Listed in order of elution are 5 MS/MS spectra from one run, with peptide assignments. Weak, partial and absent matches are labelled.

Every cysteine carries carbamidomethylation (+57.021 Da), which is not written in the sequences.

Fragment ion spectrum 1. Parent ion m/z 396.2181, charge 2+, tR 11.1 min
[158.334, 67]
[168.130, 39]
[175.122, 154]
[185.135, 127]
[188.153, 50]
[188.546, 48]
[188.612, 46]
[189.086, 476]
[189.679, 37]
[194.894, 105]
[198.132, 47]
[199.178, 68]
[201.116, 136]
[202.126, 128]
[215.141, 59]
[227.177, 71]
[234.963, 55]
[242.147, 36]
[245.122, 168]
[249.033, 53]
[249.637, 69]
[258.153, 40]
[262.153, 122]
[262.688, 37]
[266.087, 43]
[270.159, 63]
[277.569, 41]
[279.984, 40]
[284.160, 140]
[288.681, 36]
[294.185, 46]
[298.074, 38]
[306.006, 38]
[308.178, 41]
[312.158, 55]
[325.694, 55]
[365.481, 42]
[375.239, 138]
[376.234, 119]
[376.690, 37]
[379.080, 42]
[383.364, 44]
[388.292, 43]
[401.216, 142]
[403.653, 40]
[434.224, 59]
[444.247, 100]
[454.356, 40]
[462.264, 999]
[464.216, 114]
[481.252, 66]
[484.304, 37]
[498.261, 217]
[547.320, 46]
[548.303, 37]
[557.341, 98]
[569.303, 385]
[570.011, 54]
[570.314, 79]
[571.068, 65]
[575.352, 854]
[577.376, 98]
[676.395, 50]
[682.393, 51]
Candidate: DTLSISR
Confidence: almost certain, 99%
Runners-up: none found
Mods: none
Intensity explained: 47%
Assignments:
m/z 462.264: y4
m/z 575.352: y5
m/z 189.086: a2
m/z 245.122: y2-NH3
m/z 175.122: y1
m/z 375.239: y3
m/z 262.153: y2
m/z 444.247: y4-H2O
m/z 557.341: y5-H2O
m/z 215.141: int. TL
m/z 312.158: b3-H2O
m/z 676.395: y6

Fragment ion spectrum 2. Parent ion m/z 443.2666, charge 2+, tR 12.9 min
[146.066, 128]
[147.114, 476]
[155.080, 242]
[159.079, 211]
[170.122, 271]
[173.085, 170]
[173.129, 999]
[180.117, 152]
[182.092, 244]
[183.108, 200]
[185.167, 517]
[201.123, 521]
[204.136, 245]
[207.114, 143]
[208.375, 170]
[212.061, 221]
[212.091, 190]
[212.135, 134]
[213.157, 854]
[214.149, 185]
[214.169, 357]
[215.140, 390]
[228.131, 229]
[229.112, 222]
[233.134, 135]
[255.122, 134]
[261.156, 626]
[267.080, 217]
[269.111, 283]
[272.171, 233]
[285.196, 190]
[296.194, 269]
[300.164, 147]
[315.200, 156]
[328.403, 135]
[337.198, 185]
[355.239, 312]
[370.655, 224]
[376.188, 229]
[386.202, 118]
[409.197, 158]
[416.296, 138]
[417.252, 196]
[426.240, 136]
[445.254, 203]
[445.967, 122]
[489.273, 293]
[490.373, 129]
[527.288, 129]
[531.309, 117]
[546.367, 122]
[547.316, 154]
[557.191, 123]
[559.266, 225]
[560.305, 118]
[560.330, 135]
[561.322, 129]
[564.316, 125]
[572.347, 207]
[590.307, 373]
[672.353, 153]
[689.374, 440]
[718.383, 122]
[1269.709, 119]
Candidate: LQLNRNK
Confidence: highly likely, 90%
Runners-up: none found
Mods: none
Intensity explained: 13%
Assignments:
m/z 261.156: y2
m/z 147.114: y1
m/z 355.239: b3
m/z 417.252: y3
m/z 214.149: a2
m/z 531.309: y4

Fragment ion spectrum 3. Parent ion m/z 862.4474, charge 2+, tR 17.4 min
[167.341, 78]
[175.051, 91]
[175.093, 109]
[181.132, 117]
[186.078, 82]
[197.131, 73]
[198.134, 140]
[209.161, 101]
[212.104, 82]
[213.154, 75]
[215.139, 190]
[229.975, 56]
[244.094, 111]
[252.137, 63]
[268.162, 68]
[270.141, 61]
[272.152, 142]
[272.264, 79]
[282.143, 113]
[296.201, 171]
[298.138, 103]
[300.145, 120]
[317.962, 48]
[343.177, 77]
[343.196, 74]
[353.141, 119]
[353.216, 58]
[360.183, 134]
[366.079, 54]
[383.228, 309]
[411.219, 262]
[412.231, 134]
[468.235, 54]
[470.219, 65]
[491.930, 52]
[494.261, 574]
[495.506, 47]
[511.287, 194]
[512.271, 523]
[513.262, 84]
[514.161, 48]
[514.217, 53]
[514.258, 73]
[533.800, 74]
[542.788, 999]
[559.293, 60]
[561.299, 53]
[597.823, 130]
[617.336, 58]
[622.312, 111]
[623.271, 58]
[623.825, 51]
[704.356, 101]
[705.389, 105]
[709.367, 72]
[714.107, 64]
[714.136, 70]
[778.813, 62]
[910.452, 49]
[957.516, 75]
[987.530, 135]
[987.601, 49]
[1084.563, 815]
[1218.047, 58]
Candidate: [Gln->pyro-Glu]-QSVLTQPPSVSGSLGQR
Confidence: highly likely, 90%
Runners-up: none found
Mods: cyclisation to pyroglutamate on the N-terminus
Intensity explained: 57%
Assignments:
m/z 542.788: y11++
m/z 1084.563: y11
m/z 494.261: y10++
m/z 512.271: b5
m/z 383.228: a4
m/z 411.219: b4
m/z 215.139: int. LT
m/z 987.530: y10
m/z 597.823: y12-H2O++
m/z 282.143: int. PPS
m/z 622.312: b6-H2O
m/z 705.389: y14-NH3++
m/z 298.138: b3
m/z 704.356: y7
m/z 343.177: y3-NH3
m/z 343.196: int. LTQ
m/z 197.131: int. LT-H2O
m/z 270.141: a3
m/z 617.336: y6
m/z 468.235: int. PPSVS

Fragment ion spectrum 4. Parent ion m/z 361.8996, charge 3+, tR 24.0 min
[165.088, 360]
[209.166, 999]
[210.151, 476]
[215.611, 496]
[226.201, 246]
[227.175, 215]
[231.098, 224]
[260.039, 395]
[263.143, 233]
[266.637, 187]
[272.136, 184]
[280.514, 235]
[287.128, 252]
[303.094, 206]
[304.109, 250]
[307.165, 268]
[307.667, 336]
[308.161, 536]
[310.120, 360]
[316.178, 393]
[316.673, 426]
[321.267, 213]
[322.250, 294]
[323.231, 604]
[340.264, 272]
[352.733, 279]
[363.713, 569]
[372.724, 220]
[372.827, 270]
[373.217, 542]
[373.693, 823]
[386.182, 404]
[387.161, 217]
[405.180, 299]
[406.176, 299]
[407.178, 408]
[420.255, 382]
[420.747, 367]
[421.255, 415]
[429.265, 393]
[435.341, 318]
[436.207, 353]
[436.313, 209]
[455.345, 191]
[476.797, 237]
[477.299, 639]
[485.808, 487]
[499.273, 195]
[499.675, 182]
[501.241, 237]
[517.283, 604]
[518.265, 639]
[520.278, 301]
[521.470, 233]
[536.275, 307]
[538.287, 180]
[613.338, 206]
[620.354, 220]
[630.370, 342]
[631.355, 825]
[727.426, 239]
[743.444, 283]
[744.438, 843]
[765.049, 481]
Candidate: LLRALRWR
Confidence: about even, 50%
Runners-up: LLLNLELQK (less likely, 15%); IIIWNLRR (less likely, 15%); anything else (less likely, 20%)
Assignments (best match):
m/z 209.166: b2-H2O
m/z 477.299: y7-NH3++
m/z 517.283: y3
m/z 485.808: y7++
m/z 429.265: y6++
m/z 420.747: y6-NH3++
m/z 630.370: y4
m/z 227.175: b2
m/z 436.313: b4-H2O
m/z 613.338: y4-NH3

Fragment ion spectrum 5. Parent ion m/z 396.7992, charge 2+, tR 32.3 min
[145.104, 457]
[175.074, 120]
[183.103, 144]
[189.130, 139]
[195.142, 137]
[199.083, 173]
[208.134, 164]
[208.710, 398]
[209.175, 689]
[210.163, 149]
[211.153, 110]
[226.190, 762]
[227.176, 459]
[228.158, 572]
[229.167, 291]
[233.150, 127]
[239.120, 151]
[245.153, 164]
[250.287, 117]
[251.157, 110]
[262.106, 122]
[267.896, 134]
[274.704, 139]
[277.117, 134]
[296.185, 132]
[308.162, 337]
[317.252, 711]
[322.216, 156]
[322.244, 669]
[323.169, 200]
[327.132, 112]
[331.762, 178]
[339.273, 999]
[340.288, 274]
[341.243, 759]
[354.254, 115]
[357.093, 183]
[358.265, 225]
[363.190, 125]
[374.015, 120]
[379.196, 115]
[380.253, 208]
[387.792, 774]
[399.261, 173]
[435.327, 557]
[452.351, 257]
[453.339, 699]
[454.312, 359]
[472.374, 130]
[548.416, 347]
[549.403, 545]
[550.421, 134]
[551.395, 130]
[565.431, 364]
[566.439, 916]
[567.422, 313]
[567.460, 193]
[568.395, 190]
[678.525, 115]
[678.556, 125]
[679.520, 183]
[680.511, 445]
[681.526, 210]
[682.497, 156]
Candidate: none found

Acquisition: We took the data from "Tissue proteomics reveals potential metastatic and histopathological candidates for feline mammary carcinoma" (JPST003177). Tissue protein extraction and digestion, shotgun LC-MS/MS proteomics. Sample details: organism: Felis catus; health: feline mammary carcinoma. The protease here was trypsin.